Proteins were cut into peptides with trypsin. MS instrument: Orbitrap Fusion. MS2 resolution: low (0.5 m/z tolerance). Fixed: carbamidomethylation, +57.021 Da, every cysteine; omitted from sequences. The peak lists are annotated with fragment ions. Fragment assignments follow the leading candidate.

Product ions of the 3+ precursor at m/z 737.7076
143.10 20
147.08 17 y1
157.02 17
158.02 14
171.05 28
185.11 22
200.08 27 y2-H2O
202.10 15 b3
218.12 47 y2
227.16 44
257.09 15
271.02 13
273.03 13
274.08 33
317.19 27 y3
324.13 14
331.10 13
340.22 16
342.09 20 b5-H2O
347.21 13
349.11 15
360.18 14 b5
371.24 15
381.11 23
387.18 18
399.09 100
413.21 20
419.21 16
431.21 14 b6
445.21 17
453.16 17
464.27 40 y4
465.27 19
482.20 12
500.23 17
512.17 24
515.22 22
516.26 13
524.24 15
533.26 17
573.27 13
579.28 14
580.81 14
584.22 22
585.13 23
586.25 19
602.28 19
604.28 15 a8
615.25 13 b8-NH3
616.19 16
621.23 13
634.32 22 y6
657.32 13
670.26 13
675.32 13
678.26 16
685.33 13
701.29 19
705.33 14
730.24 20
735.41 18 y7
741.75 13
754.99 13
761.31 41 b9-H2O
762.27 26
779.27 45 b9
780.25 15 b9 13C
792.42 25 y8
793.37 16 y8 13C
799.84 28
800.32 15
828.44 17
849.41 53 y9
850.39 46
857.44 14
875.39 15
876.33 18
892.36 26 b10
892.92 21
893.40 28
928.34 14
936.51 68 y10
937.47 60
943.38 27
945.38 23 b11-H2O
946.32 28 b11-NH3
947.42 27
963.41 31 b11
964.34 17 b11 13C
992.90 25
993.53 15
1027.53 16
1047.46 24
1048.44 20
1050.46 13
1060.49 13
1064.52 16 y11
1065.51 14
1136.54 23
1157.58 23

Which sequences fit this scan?
1. SGGSAANSM[+15.9949]IALAQSGGTGIFVAK (secure)

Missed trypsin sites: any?
No missed cleavages.

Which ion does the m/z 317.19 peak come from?
m/z 317.19 is labelled y3, which refers to the last 3 residues (VAK), charge 1+.